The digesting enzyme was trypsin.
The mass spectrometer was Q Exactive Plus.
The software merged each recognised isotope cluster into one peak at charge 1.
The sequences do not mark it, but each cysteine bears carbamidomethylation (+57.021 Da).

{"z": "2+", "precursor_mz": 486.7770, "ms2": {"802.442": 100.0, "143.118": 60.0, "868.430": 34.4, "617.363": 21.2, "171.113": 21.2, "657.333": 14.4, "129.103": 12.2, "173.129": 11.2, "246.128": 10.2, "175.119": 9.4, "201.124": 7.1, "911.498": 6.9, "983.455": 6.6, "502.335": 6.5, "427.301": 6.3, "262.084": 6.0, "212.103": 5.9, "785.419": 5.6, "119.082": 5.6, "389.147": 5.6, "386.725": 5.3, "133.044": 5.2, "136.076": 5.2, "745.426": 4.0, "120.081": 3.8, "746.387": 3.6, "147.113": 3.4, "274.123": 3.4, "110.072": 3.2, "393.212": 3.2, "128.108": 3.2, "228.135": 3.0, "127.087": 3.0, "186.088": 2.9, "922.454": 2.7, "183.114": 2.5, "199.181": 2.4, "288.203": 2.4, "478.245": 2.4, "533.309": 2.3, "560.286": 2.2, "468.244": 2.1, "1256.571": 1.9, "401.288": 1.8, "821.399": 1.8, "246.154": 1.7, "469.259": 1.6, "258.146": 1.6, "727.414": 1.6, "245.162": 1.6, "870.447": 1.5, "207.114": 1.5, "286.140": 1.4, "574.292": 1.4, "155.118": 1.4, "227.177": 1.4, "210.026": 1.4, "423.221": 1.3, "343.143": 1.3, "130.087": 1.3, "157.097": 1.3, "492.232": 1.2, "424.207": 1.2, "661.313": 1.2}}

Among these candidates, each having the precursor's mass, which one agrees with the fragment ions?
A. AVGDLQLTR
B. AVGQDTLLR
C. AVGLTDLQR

Best fit: B

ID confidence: near certain, 99%
Explained peaks: 175.12 is y1, 288.20 is y2, 401.29 is y3, 502.34 is y4, 617.36 is y5, 745.43 is y6, 802.44 is y7, 171.11 is b2, 228.14 is b3, 727.41 is y6-H2O, 785.42 is y7-NH3, 393.21 is y7-NH3++, 143.12 is a2, 129.10 is int(VG-CO), 157.10 is int(VG), 186.09 is int(GQ), 199.18 is int(LL-CO), 227.18 is int(LL)